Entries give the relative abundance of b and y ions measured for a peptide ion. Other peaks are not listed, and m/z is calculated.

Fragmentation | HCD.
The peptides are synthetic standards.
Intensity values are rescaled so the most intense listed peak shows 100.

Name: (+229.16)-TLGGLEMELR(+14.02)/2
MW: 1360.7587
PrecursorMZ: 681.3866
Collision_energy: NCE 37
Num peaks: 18
189.135 82 y1+
302.219 100 y2+
331.218 48 b1+
431.261 2 y3+
444.302 19 b2+
501.323 10 b3+
558.345 18 b4+
562.302 16 y4+
671.429 22 b5+
691.344 3 y5+
800.472 42 b6+
804.428 1 y6+
861.450 5 y7+
918.471 16 y8+
931.512 14 b7+
1031.555 14 y9+
1060.555 27 b8+
1173.639 4 b9+

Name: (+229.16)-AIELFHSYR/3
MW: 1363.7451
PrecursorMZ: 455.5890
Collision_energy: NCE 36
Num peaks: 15
175.119 26 y1+
281.640 27 y4++
301.207 22 b1+
338.182 7 y2+
355.174 2 y5++
411.716 1 y6++
414.291 39 b2+
425.214 50 y3+
543.334 100 b3+
562.273 43 y4+
656.418 41 b4+
709.342 17 y5+
803.486 10 b5+
822.426 4 y6+
951.468 2 y7+

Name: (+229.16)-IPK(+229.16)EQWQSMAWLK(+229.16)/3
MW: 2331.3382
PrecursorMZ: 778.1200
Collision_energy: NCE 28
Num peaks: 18
343.254 100 b1+
376.276 65 y1+
399.286 3 b3++
463.807 23 b4++
489.360 52 y2+
527.837 22 b5++
675.439 47 y3+
684.906 61 b7++
728.422 50 b8++
746.476 37 y4+
793.942 62 b9++
829.460 86 b10++
877.517 13 y5+
922.500 24 b11++
964.549 22 y6+
979.042 20 b12++
995.553 95 y12++
1092.607 8 y7+

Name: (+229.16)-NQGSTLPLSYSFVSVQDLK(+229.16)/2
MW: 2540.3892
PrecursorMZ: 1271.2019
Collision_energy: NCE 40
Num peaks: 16
344.213 30 b1+
376.276 100 y1+
472.272 24 b2+
489.360 78 y2+
529.293 18 b3+
604.387 20 y3+
616.325 40 b4+
717.373 76 b5+
732.445 23 y4+
830.457 59 b6+
918.546 33 y6+
1017.614 9 y7+
1040.594 11 b8+
1127.626 10 b9+
1164.683 10 y8+
1711.947 7 y13+

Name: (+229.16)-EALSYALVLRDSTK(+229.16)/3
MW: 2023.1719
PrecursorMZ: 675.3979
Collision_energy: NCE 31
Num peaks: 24
359.213 43 b1+
376.276 32 y1+
418.245 9 y5++
430.250 26 b2+
474.787 6 y6++
477.323 22 y2+
524.322 8 y7++
543.334 20 b3+
564.355 56 y3+
616.382 12 y9++
630.366 12 b4+
673.406 46 b10++
679.382 71 y4+
697.914 11 y10++
730.919 62 b11++
741.430 38 y11++
774.435 8 b12++
793.429 22 b5+
797.972 42 y12++
824.959 17 b13++
833.490 100 y13++
864.466 75 b6+
977.551 56 b7+
1076.619 28 b8+

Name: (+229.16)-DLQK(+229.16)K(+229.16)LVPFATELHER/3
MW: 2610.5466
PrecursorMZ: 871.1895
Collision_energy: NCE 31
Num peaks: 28
175.119 19 y1+
304.162 2 y2+
345.197 7 b1+
441.220 2 y3+
458.281 3 b2+
472.302 2 b4++
550.280 4 y9++
554.305 12 y4+
650.931 16 b5++
707.473 54 b6++
757.008 100 b7++
784.395 3 y6+
834.985 3 y12++
855.432 4 y7+
879.068 3 b9++
914.587 5 b10++
943.598 2 b4+
1002.500 3 y8+
1013.614 2 y13++
1029.632 9 b12++
1077.644 3 y14++
1086.174 6 b13++
1099.553 48 y9+
1134.186 5 y15++
1154.703 3 b14++
1198.621 8 y10+
1219.225 7 b15++
1311.706 3 y11+

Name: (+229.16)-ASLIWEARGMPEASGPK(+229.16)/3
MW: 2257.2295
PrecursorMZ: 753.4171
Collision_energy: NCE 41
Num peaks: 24
237.168 3 y2++
301.207 49 b1+
376.276 34 y1+
388.239 62 b2+
457.761 6 y7++
473.328 72 y2+
501.323 86 b3+
530.350 35 y3+
607.348 8 b9++
614.407 100 b4+
617.382 35 y4+
665.361 34 y11++
688.419 38 y5+
785.916 10 b12++
800.487 26 b5+
817.462 8 y6+
822.922 7 y13++
864.951 8 b14++
879.464 6 y14++
914.514 47 y7+
929.529 31 b6+
979.522 7 y16++
1000.567 6 b7+
1102.576 10 y9+